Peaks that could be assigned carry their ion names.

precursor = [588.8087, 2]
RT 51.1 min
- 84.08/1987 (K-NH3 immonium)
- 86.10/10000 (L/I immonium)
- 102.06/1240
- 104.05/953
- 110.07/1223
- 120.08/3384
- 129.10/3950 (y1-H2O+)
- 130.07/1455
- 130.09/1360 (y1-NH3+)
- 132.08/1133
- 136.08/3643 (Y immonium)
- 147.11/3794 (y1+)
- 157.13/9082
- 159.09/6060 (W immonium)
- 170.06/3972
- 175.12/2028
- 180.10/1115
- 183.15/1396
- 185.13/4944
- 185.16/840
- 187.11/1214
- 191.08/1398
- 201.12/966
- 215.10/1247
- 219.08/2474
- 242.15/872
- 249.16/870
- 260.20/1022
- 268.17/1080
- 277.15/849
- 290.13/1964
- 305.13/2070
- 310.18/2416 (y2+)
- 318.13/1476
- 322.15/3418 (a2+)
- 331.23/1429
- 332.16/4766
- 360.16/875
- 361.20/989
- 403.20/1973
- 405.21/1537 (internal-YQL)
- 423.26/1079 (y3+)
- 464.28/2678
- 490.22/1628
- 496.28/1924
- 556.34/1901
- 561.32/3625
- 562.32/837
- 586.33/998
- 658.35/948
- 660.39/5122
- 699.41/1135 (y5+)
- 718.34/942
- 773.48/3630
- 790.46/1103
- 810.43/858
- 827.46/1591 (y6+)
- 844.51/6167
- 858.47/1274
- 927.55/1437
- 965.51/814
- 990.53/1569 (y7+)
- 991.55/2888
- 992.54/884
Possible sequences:
* WYQLYIYK (confident, 99%)
Modified residues: none
Molecular formula: C61H81N11O13
Monoisotopic mass: 1175.6015 Da
Error: +1.1 ppm
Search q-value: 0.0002
Source protein: (S)-2-hydroxy-acid oxidase (PSYICH_LOCUS1715, A0A9P0G381)
Protein's organism: Psylliodes chrysocephalus

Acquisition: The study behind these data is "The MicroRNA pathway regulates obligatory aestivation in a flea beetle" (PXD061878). This one is from Psylliodes chrysocephalus. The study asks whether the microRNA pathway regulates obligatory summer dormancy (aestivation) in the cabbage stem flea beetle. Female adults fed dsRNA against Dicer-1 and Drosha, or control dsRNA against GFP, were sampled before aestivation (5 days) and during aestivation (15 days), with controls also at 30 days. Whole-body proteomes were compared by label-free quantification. Conditions of this sample: material: whole body, adult females (pool of 4). Cleavage enzyme: trypsin. Mass spectrometer Q Exactive, fragmentation HCD.